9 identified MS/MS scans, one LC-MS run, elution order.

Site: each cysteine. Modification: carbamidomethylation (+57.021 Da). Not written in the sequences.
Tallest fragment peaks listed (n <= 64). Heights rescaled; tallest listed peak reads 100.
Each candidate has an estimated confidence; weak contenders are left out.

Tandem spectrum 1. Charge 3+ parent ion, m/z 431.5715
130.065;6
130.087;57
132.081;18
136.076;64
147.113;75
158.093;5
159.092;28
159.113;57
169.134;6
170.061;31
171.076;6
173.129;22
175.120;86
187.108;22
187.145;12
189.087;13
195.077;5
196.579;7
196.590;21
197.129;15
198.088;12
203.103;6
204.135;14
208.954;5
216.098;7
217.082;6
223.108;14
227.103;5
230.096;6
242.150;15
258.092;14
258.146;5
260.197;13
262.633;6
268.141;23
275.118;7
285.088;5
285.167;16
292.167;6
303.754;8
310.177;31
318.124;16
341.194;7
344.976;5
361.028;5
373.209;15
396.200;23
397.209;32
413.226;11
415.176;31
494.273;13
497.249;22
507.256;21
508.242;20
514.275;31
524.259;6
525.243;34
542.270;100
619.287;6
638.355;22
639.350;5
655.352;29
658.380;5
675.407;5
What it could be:
- QRQEIIQSYK (secure, 99%)
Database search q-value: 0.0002; Precursor neutral mass: 1291.693 Da; Stretches of unproven order: Q1-R2, I6-Q7
Fragment assignments: 147.113 = y1; 310.177 = y2; 397.209 = y3; 638.355 = y5; 285.167 = b2; 413.226 = b3; 542.270 = b4; 655.352 = b5; 130.087 = y1-NH3; 292.167 = y2-H2O; 507.256 = y4-H2O; 508.242 = y4-NH3; 268.141 = b2-NH3; 396.200 = b3-NH3; 524.259 = b4-H2O; 525.243 = b4-NH3; 262.633 = b4-H2O++; 514.275 = a4; 198.088 = int(QS-H2O); 216.098 = int(QS); 242.150 = int(IQ); 136.076 = Y immonium

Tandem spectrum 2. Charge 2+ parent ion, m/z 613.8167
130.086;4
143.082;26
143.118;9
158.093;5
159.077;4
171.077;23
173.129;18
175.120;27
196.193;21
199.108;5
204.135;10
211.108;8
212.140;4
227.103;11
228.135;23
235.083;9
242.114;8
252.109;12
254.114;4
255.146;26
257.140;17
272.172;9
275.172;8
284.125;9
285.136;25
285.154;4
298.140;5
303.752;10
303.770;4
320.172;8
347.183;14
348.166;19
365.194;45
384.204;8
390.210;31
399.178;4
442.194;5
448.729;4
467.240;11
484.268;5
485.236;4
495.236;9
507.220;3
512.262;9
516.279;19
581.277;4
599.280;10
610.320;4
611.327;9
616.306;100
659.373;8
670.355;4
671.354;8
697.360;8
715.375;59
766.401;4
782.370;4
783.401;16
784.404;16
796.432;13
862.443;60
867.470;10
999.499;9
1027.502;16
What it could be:
- LNHFVPEAGSR (probable, 90%)
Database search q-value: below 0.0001; Precursor neutral mass: 1225.619 Da; Stretches of unproven order: L1-N2, P6-E7, A8-S10
Fragment assignments: 175.120 = y1; 390.210 = y4; 616.306 = y6; 715.375 = y7; 862.443 = y8; 999.499 = y9; 228.135 = b2; 365.194 = b3; 512.262 = b4; 611.327 = b5; 158.093 = y1-NH3; 599.280 = y6-NH3; 697.360 = y7-H2O; 211.108 = b2-NH3; 347.183 = b3-H2O; 348.166 = b3-NH3; 495.236 = b4-NH3; 484.268 = a4; 199.108 = int(PE-CO); 227.103 = int(PE); 252.109 = int(NH); 257.140 = int(HF-CO); 285.136 = int(HF); 298.140 = int(PEA); 384.204 = int(HFV); 399.178 = int(NHF); 442.194 = int(PEAGS)
Likely also present: TVCAHEELLR, 2+, precursor 614.31. Ions: 659.373 = y5; 796.432 = y6; 867.470 = y7; 1027.502 = y8

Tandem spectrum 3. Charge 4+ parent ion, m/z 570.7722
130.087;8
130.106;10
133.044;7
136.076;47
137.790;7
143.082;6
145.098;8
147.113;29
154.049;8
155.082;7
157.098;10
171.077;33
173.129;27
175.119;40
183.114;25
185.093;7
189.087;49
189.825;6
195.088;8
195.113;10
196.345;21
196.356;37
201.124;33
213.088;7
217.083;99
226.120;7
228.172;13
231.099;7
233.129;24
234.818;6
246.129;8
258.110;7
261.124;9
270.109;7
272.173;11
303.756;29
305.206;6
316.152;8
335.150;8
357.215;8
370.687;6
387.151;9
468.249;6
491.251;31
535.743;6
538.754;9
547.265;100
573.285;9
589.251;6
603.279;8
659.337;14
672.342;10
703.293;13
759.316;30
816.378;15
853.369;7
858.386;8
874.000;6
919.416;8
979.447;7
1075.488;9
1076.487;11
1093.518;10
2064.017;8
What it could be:
- ISEVKEEQEDPYLNDRCR (probable, 90%)
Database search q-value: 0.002; Precursor neutral mass: 2279.060 Da; Stretches of unproven order: I1-S2, E3-D10, P11-D15
Fragment assignments: 175.119 = y1; 335.150 = y2; 491.251 = y3; 246.129 = y3++; 1093.518 = y8; 547.265 = y8++; 201.124 = b2; 589.251 = y4-NH3; 703.293 = y5-NH3; 816.378 = y6-NH3; 979.447 = y7-NH3; 1076.487 = y8-NH3; 538.754 = y8-NH3++; 853.369 = y13-H2O++; 1075.488 = y17-NH3++; 183.114 = b2-H2O; 173.129 = a2; 316.152 = int(SEV); 357.215 = int(EVK); 387.151 = int(EEQ); 603.279 = int(PYLND); 133.044 = C(cam) immonium; 136.076 = Y immonium

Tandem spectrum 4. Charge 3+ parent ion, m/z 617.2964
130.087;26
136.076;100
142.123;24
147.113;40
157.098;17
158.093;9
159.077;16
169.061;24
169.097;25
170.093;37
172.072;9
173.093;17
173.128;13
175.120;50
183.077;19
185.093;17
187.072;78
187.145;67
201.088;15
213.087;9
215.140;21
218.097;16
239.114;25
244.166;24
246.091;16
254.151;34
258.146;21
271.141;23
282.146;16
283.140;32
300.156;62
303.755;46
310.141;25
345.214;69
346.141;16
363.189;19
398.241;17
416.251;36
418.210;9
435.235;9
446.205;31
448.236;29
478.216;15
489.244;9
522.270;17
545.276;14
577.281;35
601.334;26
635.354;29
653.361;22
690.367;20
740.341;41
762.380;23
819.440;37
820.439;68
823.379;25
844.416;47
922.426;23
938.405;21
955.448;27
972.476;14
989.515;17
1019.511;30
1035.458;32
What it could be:
- EAYMGNVLQGGEGQAPTK (probable, 90%)
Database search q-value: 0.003; Precursor neutral mass: 1848.867 Da; Stretches of unproven order: E1-A2, Y3-L8, G10-E12, G13-Q14, P16-T17
Fragment assignments: 147.113 = y1; 345.214 = y3; 416.251 = y4; 601.334 = y6; 844.416 = y9; 972.476 = y10; 201.088 = b2; 130.087 = y1-NH3; 398.241 = y4-H2O; 955.448 = y10-NH3; 183.077 = b2-H2O; 346.141 = b3-H2O; 173.093 = a2; 271.141 = int(GNV); 136.076 = Y immonium
Likely also present: LTHTSLPPDM(+15.99)YECLR, 3+, precursor 616.96. Ions: 175.120 = y1; 215.140 = b2; 448.236 = y3; 577.281 = y4; 653.361 = b6; 740.341 = y5

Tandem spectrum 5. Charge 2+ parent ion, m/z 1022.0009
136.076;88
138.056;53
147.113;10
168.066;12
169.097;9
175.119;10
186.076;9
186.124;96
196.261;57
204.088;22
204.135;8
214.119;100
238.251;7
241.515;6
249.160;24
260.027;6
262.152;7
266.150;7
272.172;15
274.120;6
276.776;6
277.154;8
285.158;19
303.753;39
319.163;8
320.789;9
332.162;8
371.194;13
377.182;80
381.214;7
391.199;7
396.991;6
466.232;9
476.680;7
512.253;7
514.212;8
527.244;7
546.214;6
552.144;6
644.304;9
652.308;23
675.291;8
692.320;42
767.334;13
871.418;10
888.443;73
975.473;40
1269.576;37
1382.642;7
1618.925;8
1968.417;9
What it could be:
- NVYINGIMYSPVSNTNEK (probable, 90%)
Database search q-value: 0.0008; Precursor neutral mass: 2041.987 Da; Stretches of unproven order: N1-V2, I4-I7, M8-Y9, P11-V12, S13-E17
Fragment assignments: 147.113 = y1; 692.320 = y6; 888.443 = y8; 975.473 = y9; 1269.576 = y11; 214.119 = b2; 377.182 = b3; 675.291 = y6-NH3; 871.418 = y8-NH3; 644.304 = b6-NH3; 186.124 = a2; 249.160 = int(YI-CO); 277.154 = int(YI); 285.158 = int(ING); 371.194 = int(SPVS); 391.199 = int(YIN); 136.076 = Y immonium

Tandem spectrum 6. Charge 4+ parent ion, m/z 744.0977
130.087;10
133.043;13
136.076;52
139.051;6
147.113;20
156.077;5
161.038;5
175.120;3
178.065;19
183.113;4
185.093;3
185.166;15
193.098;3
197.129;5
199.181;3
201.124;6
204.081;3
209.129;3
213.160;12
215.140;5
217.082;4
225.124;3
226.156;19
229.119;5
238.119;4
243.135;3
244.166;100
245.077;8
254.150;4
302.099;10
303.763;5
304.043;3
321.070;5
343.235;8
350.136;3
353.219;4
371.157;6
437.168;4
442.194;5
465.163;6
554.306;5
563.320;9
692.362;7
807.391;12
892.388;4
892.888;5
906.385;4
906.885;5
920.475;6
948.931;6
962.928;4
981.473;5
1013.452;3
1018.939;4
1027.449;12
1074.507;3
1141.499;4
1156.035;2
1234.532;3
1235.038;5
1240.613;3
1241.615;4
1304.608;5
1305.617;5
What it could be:
- CCTDSLAERRPCFSALELDEGYVPK (probable, 90%)
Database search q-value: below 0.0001; Precursor neutral mass: 2972.362 Da; Stretches of unproven order: T3-A15
Fragment assignments: 147.113 = y1; 244.166 = y2; 343.235 = y3; 563.320 = y5; 692.362 = y6; 807.391 = y7; 920.475 = y8; 321.070 = b2; 906.385 = b15++; 962.928 = b16++; 1027.449 = b17++; 1141.499 = b19++; 1234.532 = b21++; 130.087 = y1-NH3; 226.156 = y2-H2O; 1018.939 = b17-NH3++; 133.043 = a1; 183.113 = int(SL-H2O); 197.129 = int(VP); 201.124 = int(SL); 215.140 = int(LE-CO); 217.082 = int(TD); 225.124 = int(LE-H2O); 229.119 = int(LD); 243.135 = int(LE); 245.077 = int(DE); 302.099 = int(DEG); 350.136 = int(EGY); 465.163 = int(DEGY); 136.076 = Y immonium; 906.885 = b15++ iso1; 1235.038 = b21++ iso1

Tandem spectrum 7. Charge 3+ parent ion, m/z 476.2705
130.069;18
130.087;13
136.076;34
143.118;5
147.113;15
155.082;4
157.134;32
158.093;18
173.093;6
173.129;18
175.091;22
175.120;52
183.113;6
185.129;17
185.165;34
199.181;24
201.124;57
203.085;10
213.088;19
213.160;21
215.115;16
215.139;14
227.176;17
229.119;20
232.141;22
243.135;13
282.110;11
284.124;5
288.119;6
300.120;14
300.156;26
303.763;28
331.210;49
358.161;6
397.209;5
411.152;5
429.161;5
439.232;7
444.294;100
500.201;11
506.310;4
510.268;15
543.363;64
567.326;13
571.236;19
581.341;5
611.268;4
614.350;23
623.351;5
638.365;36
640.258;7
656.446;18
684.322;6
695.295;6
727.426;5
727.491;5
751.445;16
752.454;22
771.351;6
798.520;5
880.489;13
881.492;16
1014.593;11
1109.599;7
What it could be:
- ISPDSEAALVLVGR (secure, 99%)
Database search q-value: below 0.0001; Precursor neutral mass: 1425.790 Da; Stretches of unproven order: I1-S2, P3-D4, S5-E6
Fragment assignments: 175.120 = y1; 232.141 = y2; 331.210 = y3; 444.294 = y4; 543.363 = y5; 656.446 = y6; 727.491 = y7; 798.520 = y8; 1014.593 = y10; 201.124 = b2; 771.351 = b8; 158.093 = y1-NH3; 215.115 = y2-NH3; 183.113 = b2-H2O; 611.268 = b6-H2O; 173.129 = a2; 282.110 = int(SPD-H2O); 288.119 = int(SEA); 300.120 = int(SPD); 429.161 = int(PDSE); 500.201 = int(PDSEA); 571.236 = int(PDSEAA)
Likely also present: MALDIEIATYRK, 3+, precursor 475.26. Ions: 147.113 = y1; 203.085 = b2; 567.326 = y4; 638.365 = y5; 751.445 = y6; 880.489 = y7

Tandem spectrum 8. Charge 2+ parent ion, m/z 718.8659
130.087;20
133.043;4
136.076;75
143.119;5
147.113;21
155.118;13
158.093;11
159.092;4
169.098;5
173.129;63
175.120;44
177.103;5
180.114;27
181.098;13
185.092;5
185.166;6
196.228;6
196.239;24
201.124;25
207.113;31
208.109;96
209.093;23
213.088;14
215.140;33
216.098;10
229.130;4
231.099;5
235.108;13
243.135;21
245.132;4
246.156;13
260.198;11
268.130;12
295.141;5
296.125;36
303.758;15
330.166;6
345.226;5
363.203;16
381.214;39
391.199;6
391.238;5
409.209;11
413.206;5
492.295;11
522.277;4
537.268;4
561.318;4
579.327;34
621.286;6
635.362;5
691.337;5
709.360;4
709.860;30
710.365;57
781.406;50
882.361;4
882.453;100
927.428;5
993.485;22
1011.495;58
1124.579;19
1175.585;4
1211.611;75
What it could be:
- QPSLETAMSFVAR (secure, 99%)
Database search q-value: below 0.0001; Precursor neutral mass: 1435.717 Da; Stretches of unproven order: Q1-P2
Fragment assignments: 175.120 = y1; 246.156 = y2; 345.226 = y3; 492.295 = y4; 579.327 = y5; 710.365 = y6; 781.406 = y7; 882.453 = y8; 1011.495 = y9; 1124.579 = y10; 1211.611 = y11; 158.093 = y1-NH3; 229.130 = y2-NH3; 561.318 = y5-H2O; 993.485 = y9-H2O; 208.109 = b2-H2O; 209.093 = b2-NH3; 295.141 = b3-H2O; 296.125 = b3-NH3; 409.209 = b4-NH3; 537.268 = b5-H2O; 709.360 = b7-H2O; 927.428 = b9-H2O; 709.860 = parent-H2O++; 173.129 = int(SL-CO); 185.092 = int(PS); 201.124 = int(SL); 207.113 = int(SF-CO); 213.088 = int(ET-H2O); 215.140 = int(LE-CO); 231.099 = int(ET); 235.108 = int(SF); 243.135 = int(LE); 330.166 = int(SLE)

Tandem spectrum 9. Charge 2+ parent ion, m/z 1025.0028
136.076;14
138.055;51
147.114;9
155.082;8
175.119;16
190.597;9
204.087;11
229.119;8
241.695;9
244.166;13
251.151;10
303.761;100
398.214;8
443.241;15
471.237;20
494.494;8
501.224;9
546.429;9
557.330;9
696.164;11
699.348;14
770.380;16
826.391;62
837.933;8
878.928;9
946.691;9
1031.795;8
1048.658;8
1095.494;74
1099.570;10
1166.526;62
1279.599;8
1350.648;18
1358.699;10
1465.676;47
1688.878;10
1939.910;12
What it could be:
- VSFHLDALAPGDGGLYTCR (probable, 90%)
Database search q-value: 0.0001; Precursor neutral mass: 2047.991 Da; Stretches of unproven order: V1-H4, P10-D12, G13-C18
Fragment assignments: 175.119 = y1; 826.391 = y7; 1095.494 = y10; 1166.526 = y11; 1279.599 = y12; 1350.648 = y13; 1465.676 = y14; 471.237 = b4; 699.348 = b6; 770.380 = b7; 443.241 = a4; 155.082 = int(PG); 229.119 = int(LD); 251.151 = int(HL); 136.076 = Y immonium

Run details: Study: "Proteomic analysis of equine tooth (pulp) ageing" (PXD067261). Sample origin: Equus caballus. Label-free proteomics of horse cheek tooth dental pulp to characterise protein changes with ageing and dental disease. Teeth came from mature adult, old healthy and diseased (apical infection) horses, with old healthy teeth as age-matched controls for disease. Recorded for this sample: material: dental pulp of cheek tooth; extract: guanidine hydrochloride extract. Protein digestion was performed with trypsin. Source instrument: Q Exactive HF.